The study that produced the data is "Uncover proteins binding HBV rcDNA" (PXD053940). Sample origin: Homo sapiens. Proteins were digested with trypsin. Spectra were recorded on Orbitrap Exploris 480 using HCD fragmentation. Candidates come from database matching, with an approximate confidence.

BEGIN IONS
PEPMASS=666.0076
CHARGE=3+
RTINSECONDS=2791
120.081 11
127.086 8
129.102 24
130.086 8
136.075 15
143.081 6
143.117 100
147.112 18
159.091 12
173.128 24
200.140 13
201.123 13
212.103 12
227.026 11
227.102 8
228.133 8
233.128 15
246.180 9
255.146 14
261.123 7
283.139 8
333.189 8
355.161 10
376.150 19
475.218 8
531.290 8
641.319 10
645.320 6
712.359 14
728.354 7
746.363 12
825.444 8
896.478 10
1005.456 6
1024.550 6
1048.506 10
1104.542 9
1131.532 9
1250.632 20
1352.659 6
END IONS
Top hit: (cam)-LPYDVTPEQALAHEEVK
Estimated probability: 70%
Competing matches: none in contention
Fragment matches:
  143.117 a1+
  129.102 y1-H2O+
  173.128 int(VT-CO)
  1250.632 y11+
  376.150 int(PYD)
  147.112 y1+
  136.075 imm. Y
  233.128 int(PY-CO)
  712.359 y6+
  201.123 int(VT)
  746.363 b6+
  896.478 y8+
  641.319 y5+
  355.161 int(PEQ)
  246.180 y2+
  227.102 int(PE)
  825.444 y7+
  130.086 y1-NH3+
  475.218 int(PYDV)
  261.123 int(PY)
  728.354 b6-H2O+
  1024.550 y9+
  645.320 b5+